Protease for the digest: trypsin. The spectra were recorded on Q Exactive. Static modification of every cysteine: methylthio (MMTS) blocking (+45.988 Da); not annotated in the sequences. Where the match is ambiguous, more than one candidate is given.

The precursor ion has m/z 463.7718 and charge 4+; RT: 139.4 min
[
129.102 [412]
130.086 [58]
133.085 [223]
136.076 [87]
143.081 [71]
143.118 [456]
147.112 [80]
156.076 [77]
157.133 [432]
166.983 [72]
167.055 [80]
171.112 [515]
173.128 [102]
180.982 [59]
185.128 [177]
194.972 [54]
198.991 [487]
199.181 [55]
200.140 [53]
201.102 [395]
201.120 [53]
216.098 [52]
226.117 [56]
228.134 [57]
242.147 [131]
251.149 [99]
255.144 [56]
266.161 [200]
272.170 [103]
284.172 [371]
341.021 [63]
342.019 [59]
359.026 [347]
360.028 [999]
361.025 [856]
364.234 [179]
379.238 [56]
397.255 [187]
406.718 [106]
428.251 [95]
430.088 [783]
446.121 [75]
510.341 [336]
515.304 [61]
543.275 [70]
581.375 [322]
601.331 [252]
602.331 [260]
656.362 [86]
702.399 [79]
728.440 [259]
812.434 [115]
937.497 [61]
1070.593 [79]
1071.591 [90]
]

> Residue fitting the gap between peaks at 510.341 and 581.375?
Observed difference: 71.034. Matching residue: alanine (A). Residue mass: 71.037.

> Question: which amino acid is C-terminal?
The residue is lysine (K).

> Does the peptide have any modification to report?
None.

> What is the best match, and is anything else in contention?
  VAALADKLDLNFALIHK (99%)

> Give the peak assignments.
y1-H2O 129.102
y1-NH3 130.086
a2 143.118
y1 147.112
b2 171.112
b3 242.147
y2-H2O 266.161
y2 284.172
LIH internal 364.234
y3 397.255
LADK internal 428.251
y4 510.341
y5 581.375
y6 728.440
y9 1070.593
y9+i 1071.591

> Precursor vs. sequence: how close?
theoretical_mz=463.7727; error=-2.0 ppm.

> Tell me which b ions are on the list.
b2 and b3.

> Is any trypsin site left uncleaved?
Count: 1. Location: after K7.